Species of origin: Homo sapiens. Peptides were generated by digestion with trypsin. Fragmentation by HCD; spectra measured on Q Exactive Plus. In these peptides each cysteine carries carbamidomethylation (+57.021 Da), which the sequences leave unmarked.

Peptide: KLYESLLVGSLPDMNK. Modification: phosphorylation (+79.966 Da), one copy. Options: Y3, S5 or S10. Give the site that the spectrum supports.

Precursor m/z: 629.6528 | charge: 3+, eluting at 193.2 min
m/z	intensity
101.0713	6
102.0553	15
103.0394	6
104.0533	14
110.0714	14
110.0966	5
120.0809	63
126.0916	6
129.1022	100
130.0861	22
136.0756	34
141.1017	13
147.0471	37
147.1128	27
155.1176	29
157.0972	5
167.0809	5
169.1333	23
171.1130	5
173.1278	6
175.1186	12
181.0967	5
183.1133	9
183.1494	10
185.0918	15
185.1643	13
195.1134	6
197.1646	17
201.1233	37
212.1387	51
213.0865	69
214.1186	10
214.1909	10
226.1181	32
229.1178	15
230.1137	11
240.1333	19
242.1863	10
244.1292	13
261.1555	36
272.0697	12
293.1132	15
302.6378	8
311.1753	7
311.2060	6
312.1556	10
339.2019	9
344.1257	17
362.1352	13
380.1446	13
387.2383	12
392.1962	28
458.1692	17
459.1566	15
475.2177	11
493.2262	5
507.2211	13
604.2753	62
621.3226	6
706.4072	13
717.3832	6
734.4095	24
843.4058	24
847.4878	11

The site turns out to be S10: KLYESLLVGS[+79.9663]LPDMNK. The signal assigned to b5+ at 621.3226, b6+ at 734.4095 and b7+ at 847.4878 is compatible with S10 and not with S5. What is seen for b5+ at 621.3226, b6+ at 734.4095 and b7+ at 847.4878 fits S10 and does not fit Y3.

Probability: 99%
Ion assignments: 102.0553: immonium E | 104.0533: immonium M | 129.1022: y1-H2O+ | 130.0861: y1-NH3+ | 136.0756: immonium Y | 147.1128: y1+ | 214.1909: a2+ | 242.1863: b2+ | 244.1292: y2-NH3+ | 261.1555: y2+ | 302.6378: y5++ | 344.1257: int(PDM) | 362.1352: int(YES-H2O) | 380.1446: int(YES) | 387.2383: b3-H2O+ | 392.1962: y3+ | 458.1692: int(PDMN) | 493.2262: int(LYES) | 507.2211: y4+ | 604.2753: y5+ | 621.3226: b5+ | 717.3832: b6-NH3+ | 734.4095: b6+ | 843.4058: y8-H3PO4+ | 847.4878: b7+